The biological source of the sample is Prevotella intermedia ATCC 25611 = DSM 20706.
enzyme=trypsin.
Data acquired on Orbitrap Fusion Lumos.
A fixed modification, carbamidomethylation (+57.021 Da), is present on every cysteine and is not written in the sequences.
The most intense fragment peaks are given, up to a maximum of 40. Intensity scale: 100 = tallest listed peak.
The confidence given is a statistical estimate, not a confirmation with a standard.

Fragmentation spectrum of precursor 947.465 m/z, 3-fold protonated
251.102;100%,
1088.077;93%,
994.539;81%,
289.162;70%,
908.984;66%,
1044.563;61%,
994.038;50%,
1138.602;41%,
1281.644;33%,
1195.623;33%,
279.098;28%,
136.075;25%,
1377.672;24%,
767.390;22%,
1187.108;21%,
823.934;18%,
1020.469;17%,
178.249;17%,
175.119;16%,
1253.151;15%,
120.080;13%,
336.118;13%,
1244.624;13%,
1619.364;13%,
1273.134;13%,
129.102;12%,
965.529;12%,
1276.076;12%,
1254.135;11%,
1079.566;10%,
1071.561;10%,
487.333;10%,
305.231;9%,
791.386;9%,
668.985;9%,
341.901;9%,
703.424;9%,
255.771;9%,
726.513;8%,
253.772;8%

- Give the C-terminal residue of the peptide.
  R, that is, arginine.

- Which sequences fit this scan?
  * DYGDNTSTGLGLLRPFLSGSNALSDNR | 99%

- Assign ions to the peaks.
  a2 = 251.102, y21++ = 1088.077, y19++ 13C = 994.539, y2 = 289.162, y17++ = 908.984, y20++ = 1044.563, y19++ = 994.038, y22++ = 1138.602, y25++ = 1281.644, y23++ = 1195.623, b2 = 279.098, imm(Y) = 136.075, y13 = 1377.672, y14++ = 767.390, y23-NH3++ = 1187.108, y15++ = 823.934, y10 = 1020.469, y1 = 175.119, imm(F) = 120.080, b3 = 336.118, y24-NH3++ = 1244.624, y25-NH3++ = 1273.134, y18++ = 965.529, y21-NH3++ = 1079.566

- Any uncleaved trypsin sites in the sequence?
  No site was missed.

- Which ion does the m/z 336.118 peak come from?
  Peak at m/z 336.118, assigned b3: the first 3 residues (DYG), charge 1+.

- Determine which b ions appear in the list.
  b2 and b3.